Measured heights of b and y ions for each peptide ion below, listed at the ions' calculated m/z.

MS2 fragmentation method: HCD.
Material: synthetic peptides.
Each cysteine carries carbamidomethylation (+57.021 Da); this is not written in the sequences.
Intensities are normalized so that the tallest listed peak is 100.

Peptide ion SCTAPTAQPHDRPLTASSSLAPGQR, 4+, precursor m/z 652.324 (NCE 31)
175.119 = 2 [y1]
229.130 = 15 [y4²⁺]
248.070 = 34 [b2]
264.648 = 3 [y5²⁺]
349.118 = 11 [b3]
360.199 = 3 [y3]
420.155 = 3 [b4]
457.252 = 46 [y4]
528.289 = 21 [y5]
564.964 = 1 [y16³⁺]
568.942 = 1 [b16³⁺]
597.315 = 3 [y17³⁺]
626.964 = 1 [b18³⁺]
640.001 = 1 [y18³⁺]
641.373 = 6 [y6]
663.680 = 4 [y19³⁺]
697.363 = 5 [y20³⁺]
720.900 = 6 [y14²⁺]
728.405 = 7 [y7]
729.714 = 100 [y21³⁺]
753.393 = 22 [y22³⁺]
778.413 = 6 [y15²⁺]
787.075 = 12 [y23³⁺]
815.437 = 5 [y8]
846.942 = 4 [y16²⁺]
895.469 = 53 [y17²⁺]
902.469 = 9 [y9]
959.498 = 7 [y18²⁺]
973.506 = 2 [y10]
983.458 = 2 [b19²⁺]
995.017 = 8 [y19²⁺]
1045.541 = 6 [y20²⁺]
1074.554 = 1 [y11]
1075.518 = 1 [b21²⁺]
1094.067 = 9 [y21²⁺]
1284.691 = 1 [y13]

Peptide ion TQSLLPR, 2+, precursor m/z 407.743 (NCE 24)
175.119 = 1 [y1]
230.114 = 48 [b2]
272.172 = 11 [y2]
317.146 = 5 [b3]
357.219 = 4 [y6²⁺]
385.256 = 9 [y3]
430.230 = 1 [b4]
498.340 = 13 [y4]
543.314 = 1 [b5]
585.372 = 100 [y5]
713.430 = 2 [y6]

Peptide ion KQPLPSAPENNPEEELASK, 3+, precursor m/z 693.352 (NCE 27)
147.113 = 6 [y1]
234.145 = 15 [y2]
257.161 = 11 [b2]
305.182 = 11 [y3]
354.214 = 1 [b3]
361.713 = 3 [b7²⁺]
410.240 = 2 [b8²⁺]
418.266 = 7 [y4]
451.727 = 75 [y8²⁺]
467.298 = 34 [b4]
474.761 = 2 [b9²⁺]
508.748 = 10 [y9²⁺]
531.783 = 5 [b10²⁺]
547.309 = 7 [y5]
564.350 = 1 [b5]
565.770 = 4 [y10²⁺]
588.804 = 23 [b11²⁺]
651.382 = 10 [b6]
676.351 = 13 [y6]
678.818 = 86 [y12²⁺]
701.852 = 1 [b13²⁺]
714.336 = 8 [y13²⁺]
722.420 = 87 [b7]
766.373 = 1 [b14²⁺]
805.394 = 11 [y7]
806.378 = 31 [y15²⁺]
830.894 = 3 [b15²⁺]
902.447 = 100 [y8]
911.447 = 4 [y17²⁺]
948.515 = 12 [b9]
1016.490 = 11 [y9]
1062.558 = 8 [b10]
1130.532 = 12 [y10]
1176.601 = 15 [b11]
1259.575 = 4 [y11]
1356.628 = 8 [y12]

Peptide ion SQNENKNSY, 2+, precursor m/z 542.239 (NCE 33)
182.081 = 71 [y1]
216.098 = 100 [b2]
269.113 = 35 [y2]
330.141 = 8 [b3]
459.183 = 10 [b4]
511.251 = 22 [y4]
625.294 = 32 [y5]
754.337 = 16 [y6]
815.364 = 18 [b7]
868.380 = 59 [y7]

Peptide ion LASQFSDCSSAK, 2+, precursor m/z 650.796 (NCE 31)
147.113 = 10 [y1]
185.128 = 53 [b2]
218.150 = 4 [y2]
272.160 = 10 [b3]
305.182 = 7 [y3]
377.655 = 2 [y7²⁺]
392.214 = 8 [y4]
400.219 = 4 [b4]
451.190 = 2 [y8²⁺]
515.219 = 4 [y9²⁺]
547.287 = 4 [b5]
552.245 = 20 [y5]
558.735 = 7 [y10²⁺]
667.272 = 18 [y6]
754.304 = 76 [y7]
901.372 = 100 [y8]
1029.431 = 11 [y9]
1116.463 = 45 [y10]
1187.500 = 11 [y11]